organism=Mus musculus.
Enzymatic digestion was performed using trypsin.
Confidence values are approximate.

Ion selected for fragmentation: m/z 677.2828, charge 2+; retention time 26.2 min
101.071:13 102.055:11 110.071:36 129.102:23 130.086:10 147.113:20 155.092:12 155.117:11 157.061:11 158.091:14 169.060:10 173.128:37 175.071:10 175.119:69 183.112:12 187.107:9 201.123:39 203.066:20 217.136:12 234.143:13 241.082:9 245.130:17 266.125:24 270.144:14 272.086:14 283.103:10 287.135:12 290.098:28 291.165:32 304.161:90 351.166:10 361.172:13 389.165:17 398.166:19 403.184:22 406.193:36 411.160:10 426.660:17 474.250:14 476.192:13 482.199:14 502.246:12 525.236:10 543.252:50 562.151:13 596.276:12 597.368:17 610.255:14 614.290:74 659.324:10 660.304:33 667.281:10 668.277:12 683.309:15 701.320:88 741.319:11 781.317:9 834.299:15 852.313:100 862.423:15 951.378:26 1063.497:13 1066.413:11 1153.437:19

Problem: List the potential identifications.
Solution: LSSDVC(+47.98)SAHDGSK, 0.90

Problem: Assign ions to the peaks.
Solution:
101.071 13 n/a
102.055 11 n/a
110.071 36 immonium H
129.102 23 y1-H2O
130.086 10 y1-NH3
147.113 20 y1
155.092 12 n/a
155.117 11 n/a
157.061 11 internal SS-H2O
158.091 14 n/a
169.060 10 n/a
173.128 37 a2
175.071 10 internal SS
175.119 69 n/a
183.112 12 b2-H2O
187.107 9 n/a
201.123 39 b2
203.066 20 internal SD
217.136 12 n/a
234.143 13 y2
241.082 9 n/a
245.130 17 n/a
266.125 24 n/a
270.144 14 b3-H2O
272.086 14 internal SSD-H2O
283.103 10 n/a
287.135 12 n/a
290.098 28 internal SSD
291.165 32 y3
304.161 90 n/a
351.166 10 y7 2+
361.172 13 n/a
389.165 17 y4-NH3
398.166 19 n/a
403.184 22 b4
406.193 36 y4
411.160 10 internal SAHD
426.660 17 y8 2+
474.250 14 n/a
476.192 13 y9 2+
482.199 14 n/a
502.246 12 b5
525.236 10 y5-H2O
543.252 50 y5
562.151 13 n/a
596.276 12 y6-H2O
597.368 17 n/a
610.255 14 n/a
614.290 74 y6
659.324 10 n/a
660.304 33 n/a
667.281 10 n/a
668.277 12 precursor-H2O 2+
683.309 15 y7-H2O
701.320 88 y7
741.319 11 n/a
781.317 9 n/a
834.299 15 y8-H2O
852.313 100 y8
862.423 15 n/a
951.378 26 y9
1063.497 13 n/a
1066.413 11 y10
1153.437 19 y11

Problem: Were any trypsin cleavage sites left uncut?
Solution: No missed sites.